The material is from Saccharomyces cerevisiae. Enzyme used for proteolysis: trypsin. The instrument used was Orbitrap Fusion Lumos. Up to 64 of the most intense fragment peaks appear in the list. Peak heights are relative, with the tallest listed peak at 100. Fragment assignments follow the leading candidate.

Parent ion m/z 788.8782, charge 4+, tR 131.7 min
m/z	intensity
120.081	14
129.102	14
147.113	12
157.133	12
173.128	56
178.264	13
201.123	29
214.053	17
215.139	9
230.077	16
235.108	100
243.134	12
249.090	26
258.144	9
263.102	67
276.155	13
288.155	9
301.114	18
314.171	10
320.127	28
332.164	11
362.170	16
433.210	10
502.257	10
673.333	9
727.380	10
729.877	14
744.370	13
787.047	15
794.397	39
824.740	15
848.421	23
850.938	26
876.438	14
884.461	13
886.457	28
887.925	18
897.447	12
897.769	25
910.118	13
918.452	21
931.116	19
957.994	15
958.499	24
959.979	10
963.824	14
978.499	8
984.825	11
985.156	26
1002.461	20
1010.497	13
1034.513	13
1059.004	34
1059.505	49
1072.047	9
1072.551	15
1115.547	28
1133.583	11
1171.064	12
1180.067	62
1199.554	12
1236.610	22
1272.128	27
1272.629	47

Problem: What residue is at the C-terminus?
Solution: K, that is, lysine.

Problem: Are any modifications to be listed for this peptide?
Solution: Yes, the following: oxidation on M5.

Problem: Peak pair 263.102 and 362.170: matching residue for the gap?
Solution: Gap of 99.068 observed, consistent with residue mass 99.068 for valine (V).

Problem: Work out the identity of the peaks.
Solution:
- 120.08: immonium F
- 129.10: y1-H2O
- 147.11: y1
- 173.13: int VT-CO
- 201.12: int VT
- 215.14: int IE-CO
- 230.08: int ND
- 235.11: a2
- 243.13: int IE
- 249.09: int TM(+15.99)
- 258.14: y2-H2O
- 263.10: b2
- 276.16: y2
- 314.17: int AIE
- 320.13: int TM(+15.99)A
- 332.16: int M(+15.99)AI
- 362.17: b3
- 433.21: int TM(+15.99)AI
- 787.05: y19^3
- 824.74: y20^3
- 848.42: y21^3
- 887.93: y14^2
- 918.45: y7
- 931.12: y23^3
- 1002.46: y16^2
- 1059.00: y17^2
- 1059.51: y17^2 13C
- 1115.55: y18^2
- 1171.06: y19-H2O^2
- 1180.07: y19^2
- 1236.61: y20^2
- 1272.13: y21^2
- 1272.63: y21^2 13C

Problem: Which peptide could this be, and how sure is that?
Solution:
1. DFVTM(+15.99)AIEIINDIRDDDIEKQEQEEK (99%)

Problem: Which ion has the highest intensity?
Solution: m/z 235.108, ion a2, the first 2 residues (DF), charge 1+, minus CO.